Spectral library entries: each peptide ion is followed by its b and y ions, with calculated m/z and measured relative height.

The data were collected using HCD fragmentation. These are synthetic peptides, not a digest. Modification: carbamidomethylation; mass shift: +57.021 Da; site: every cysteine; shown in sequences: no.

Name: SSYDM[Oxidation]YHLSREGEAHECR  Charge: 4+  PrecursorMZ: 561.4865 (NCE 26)
175.071	14	b2
175.119	2	y1
301.129	2	y4(2+)
335.150	2	y2
336.648	4	y5(2+)
410.848	2	y10(3+)
429.680	1	y7(2+)
448.542	2	y11(3+)
453.162	1	b4
464.192	2	y3
494.229	5	y12(3+)
548.232	1	b14(3+)
548.583	3	y13(3+)
593.918	1	b15(3+)
597.595	10	y14(3+)
600.197	1	b5
601.251	1	y4
615.768	3	y10(2+)
635.937	46	y15(3+)
636.932	1	b16(3+)
672.310	5	y11(2+)
690.292	100	y16(3+)
719.302	29	y17(3+)
740.839	4	y12(2+)
786.325	3	b13(2+)
822.371	3	y13(2+)
858.352	1	y7
953.402	1	y15(2+)

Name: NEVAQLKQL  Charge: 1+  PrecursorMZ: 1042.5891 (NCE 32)
244.093	61	b2
260.160	14	y2
343.161	100	b3
388.255	45	y3
414.198	59	b4
501.340	24	y4
542.257	48	b5
629.398	10	y5
655.341	42	b6
700.435	14	y6
783.436	8	b7
799.504	7	y7
911.495	39	b8

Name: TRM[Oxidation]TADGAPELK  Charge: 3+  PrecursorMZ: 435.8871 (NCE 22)
147.113	2	y1
243.650	28	y4(2+)
253.623	11	b4(2+)
258.156	1	b2
260.197	10	y2
279.168	2	y5(2+)
289.142	16	b5(2+)
307.679	2	y6(2+)
346.655	19	b6(2+)
365.193	5	y7(2+)
375.166	9	b7(2+)
389.239	1	y3
405.191	4	b3
410.685	12	b8(2+)
486.292	100	y4
506.239	22	b4
523.732	1	b10(2+)
557.329	6	y5
577.276	13	b5
602.803	1	y11(2+)
614.351	33	y6
692.303	7	b6
729.378	74	y7
749.325	16	b7
800.415	2	y8
820.362	8	b8

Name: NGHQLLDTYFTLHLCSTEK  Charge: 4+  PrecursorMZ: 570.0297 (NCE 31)
147.113	46	y1
309.131	13	b3
389.696	5	b7(2+)
437.189	37	b4
437.708	41	y7(2+)
440.220	25	b8(2+)
464.235	15	y4
494.250	24	y8(2+)
544.774	35	y9(2+)
550.273	95	b5
618.308	100	y10(2+)
624.266	24	y5
663.357	19	b6
699.840	49	y11(2+)
737.350	37	y6
750.364	24	y12(2+)
778.384	28	b7
807.877	32	y13(2+)
874.409	54	y7
879.432	31	b8
987.493	23	y8
1088.541	22	y9
1235.609	7	y10

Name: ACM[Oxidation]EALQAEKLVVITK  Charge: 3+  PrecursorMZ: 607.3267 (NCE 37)
147.113	94	y1
232.075	80	b2
248.160	100	y2
361.245	47	y3
460.313	28	y4
508.153	26	b4
559.381	25	y5
656.914	28	y12(2+)
672.465	34	y6
692.274	11	b6
721.435	29	y13(2+)
800.560	35	y7
1000.640	40	y9
1128.699	29	y10

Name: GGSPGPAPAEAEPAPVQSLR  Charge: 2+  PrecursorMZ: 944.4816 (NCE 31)
175.119	4	y1
202.082	1	b3
288.203	1	y2
299.135	1	b4
356.156	4	b5
375.235	4	y3
453.209	1	b6
503.294	4	y4
524.246	19	b7
621.299	2	b8
682.862	18	y13(2+)
692.336	3	b9
699.415	14	y6
718.381	1	y14(2+)
766.907	12	y15(2+)
770.452	2	y7
795.418	5	y16(2+)
821.379	4	b10
843.944	100	y17(2+)
867.505	60	y8
887.460	8	y18(2+)
892.416	2	b11
996.547	16	y9
1021.458	3	b12
1067.584	19	y10
1189.548	1	b14
1196.627	14	y11
1267.664	6	y12
1364.717	85	y13
1435.754	5	y14
1513.728	1	b17
1532.807	6	y15
1589.828	7	y16

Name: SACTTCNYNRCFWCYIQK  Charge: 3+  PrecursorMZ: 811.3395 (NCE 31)
147.113	89	y1
159.076	100	b2
275.171	76	y2
319.107	73	b3
388.255	46	y3
551.319	46	y4
711.349	67	y5
737.840	14	y10(2+)
819.371	28	y11(2+)
876.393	37	y12(2+)
897.429	32	y6
1006.932	93	y14(2+)
1057.456	100	y15(2+)
1137.471	45	y16(2+)
1474.672	12	y10

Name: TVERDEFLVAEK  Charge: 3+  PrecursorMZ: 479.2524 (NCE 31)
147.113	19	y1
201.123	21	b2
223.634	3	y4(2+)
276.155	10	y2
280.176	2	y5(2+)
301.151	1	b5(2+)
347.193	23	y3
365.672	2	b6(2+)
446.261	26	y4
553.796	7	y9(2+)
559.345	11	y5
601.294	3	b5
618.317	100	y10(2+)
667.851	23	y11(2+)
706.413	4	y6
730.337	15	b6
877.405	16	b7
990.489	5	b8

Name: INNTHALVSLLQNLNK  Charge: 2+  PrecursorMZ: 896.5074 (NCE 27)
228.134	29	b2
261.156	88	y2
488.283	38	y4
580.284	47	b5
616.341	34	y5
651.321	80	b6
652.870	29	b12(2+)
729.425	40	y6
764.405	100	b7
863.473	83	b8
929.541	72	y8
1028.610	51	y9
1063.589	27	b10
1141.694	61	y10
1212.731	87	y11
1304.732	32	b12
1349.790	36	y12
1531.859	30	b14

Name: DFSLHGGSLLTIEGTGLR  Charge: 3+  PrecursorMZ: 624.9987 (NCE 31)
175.119	8	y1
263.103	4	b2
288.203	2	y2
345.224	8	y3
350.135	2	b3
373.214	3	y7(2+)
401.180	1	b8(2+)
446.272	8	y4
457.722	2	b9(2+)
503.294	71	y5
514.264	3	b10(2+)
564.788	9	b11(2+)
600.278	7	b5
632.336	100	y6
657.299	3	b6
714.321	3	b7
745.420	30	y7
801.353	16	b8
846.468	32	y8
914.437	29	b9
959.552	3	y9
1027.521	22	b10
1128.568	16	b11

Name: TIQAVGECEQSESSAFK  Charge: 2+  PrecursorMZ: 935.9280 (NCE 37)
147.113	22	y1
215.139	59	b2
294.181	32	y2
343.198	100	b3
365.218	14	y3
414.235	58	b4
452.250	28	y4
539.282	52	y5
668.325	22	y6
755.357	51	y7
883.416	19	y8
1012.458	14	y9
1172.489	25	y10
1301.531	10	y11
1358.553	60	y12
1457.621	13	y13
1528.658	13	y14